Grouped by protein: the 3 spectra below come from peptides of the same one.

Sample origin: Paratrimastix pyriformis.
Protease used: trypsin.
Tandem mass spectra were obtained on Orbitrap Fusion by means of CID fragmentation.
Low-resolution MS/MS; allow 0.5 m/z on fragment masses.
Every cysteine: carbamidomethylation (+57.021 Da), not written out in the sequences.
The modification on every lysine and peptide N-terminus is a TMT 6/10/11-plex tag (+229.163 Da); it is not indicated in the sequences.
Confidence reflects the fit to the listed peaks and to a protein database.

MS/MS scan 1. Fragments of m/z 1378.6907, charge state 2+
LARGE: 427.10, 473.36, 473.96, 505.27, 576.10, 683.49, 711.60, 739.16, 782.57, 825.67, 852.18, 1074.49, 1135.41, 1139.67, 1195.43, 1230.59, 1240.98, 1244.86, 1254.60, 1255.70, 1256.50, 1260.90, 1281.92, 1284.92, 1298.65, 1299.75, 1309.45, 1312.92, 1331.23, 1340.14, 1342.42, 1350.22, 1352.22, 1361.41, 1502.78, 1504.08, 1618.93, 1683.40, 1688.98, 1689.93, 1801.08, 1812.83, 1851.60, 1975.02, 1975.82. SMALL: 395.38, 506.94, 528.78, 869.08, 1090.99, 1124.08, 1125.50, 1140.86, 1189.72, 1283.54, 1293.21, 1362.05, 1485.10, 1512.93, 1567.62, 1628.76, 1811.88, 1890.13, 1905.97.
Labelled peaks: 473.36 = y(2), 683.49 = y(4), 782.57 = y(5), 1074.49 = y(7), 1189.72 = y(8), 1260.90 = y(9), 1502.78 = y(11), 1688.98 = y(13), 1090.99 = y(17)(2+), 505.27 = b(2), 576.10 = b(3), 739.16 = b(4), 1139.67 = b(8), 1254.60 = b(9), 1567.62 = b(12), 1811.88 = b(14), 1975.02 = b(15), 1140.86 = b(8) isotope
Sequences that fit: {"CDAYLSEADLEADEYVPLPK": 0.99}

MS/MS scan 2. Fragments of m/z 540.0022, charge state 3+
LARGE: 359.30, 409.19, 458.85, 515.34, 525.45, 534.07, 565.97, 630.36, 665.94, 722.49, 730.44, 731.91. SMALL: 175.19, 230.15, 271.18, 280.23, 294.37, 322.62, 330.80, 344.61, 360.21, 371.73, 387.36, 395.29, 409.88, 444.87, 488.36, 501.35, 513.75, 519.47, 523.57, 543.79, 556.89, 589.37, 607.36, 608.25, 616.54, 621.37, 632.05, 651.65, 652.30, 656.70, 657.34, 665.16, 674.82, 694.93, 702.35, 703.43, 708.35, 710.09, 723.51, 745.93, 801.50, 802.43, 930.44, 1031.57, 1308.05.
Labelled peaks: 175.19 = y(1), 359.30 = y(3), 488.36 = y(4), 589.37 = y(5), 702.35 = y(6), 801.50 = y(7), 1031.57 = y(9), 294.37 = b(1)(2+), 409.19 = b(3)(2+), 458.85 = b(4)(2+), 515.34 = b(5)(2+), 565.97 = b(6)(2+), 630.36 = b(7)(2+), 665.94 = b(8)(2+), 722.49 = b(9)(2+), 556.89 = b(6)-H2O(2+), 621.37 = b(7)-H2O(2+), 534.07 = prec-H2O(3+), 360.21 = y(3) isotope, 703.43 = y(6) isotope, 802.43 = y(7) isotope
Sequences that fit: {"KTEVLTEAIR": 0.99}

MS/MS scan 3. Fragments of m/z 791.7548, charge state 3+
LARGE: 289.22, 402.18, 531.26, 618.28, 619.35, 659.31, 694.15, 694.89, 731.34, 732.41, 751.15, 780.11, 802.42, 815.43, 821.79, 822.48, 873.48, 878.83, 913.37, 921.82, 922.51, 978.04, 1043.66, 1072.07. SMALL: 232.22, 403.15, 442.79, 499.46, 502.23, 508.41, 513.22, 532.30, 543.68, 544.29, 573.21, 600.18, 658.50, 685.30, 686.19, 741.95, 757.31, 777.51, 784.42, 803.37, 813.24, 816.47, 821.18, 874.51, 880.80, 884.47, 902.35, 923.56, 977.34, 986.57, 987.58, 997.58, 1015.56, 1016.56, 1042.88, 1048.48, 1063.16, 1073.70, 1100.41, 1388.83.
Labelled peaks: 232.22 = y(2), 289.22 = y(3), 402.18 = y(4), 531.26 = y(5), 618.28 = y(6), 731.34 = y(7), 802.42 = y(8), 873.48 = y(9), 986.57 = y(10), 780.11 = y(16)(2+), 922.51 = y(19)(2+), 659.31 = b(4), 815.43 = b(6), 902.35 = b(7), 1015.56 = b(8), 694.15 = b(12)(2+), 751.15 = b(13)(2+), 821.79 = b(15)(2+), 878.83 = b(16)(2+), 921.82 = b(17)(2+), 1042.88 = b(19)(2+), 784.42 = y(8)-H2O, 884.47 = b(7)-H2O, 997.58 = b(8)-H2O, 685.30 = b(12)-H2O(2+), 741.95 = b(13)-H2O(2+), 777.51 = b(14)-H2O(2+), 502.23 = a(3), 403.15 = y(4) isotope, 532.30 = y(5) isotope, 619.35 = y(6) isotope, 732.41 = y(7) isotope, 803.37 = y(8) isotope, 816.47 = b(6) isotope, 874.51 = y(9) isotope, 1016.56 = b(8) isotope
Sequences that fit: {"AQTEGVSIADDALAALSELGGR": 0.99}

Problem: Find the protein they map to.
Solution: DNA helicase (PAPYR_892, A0ABQ8UX00).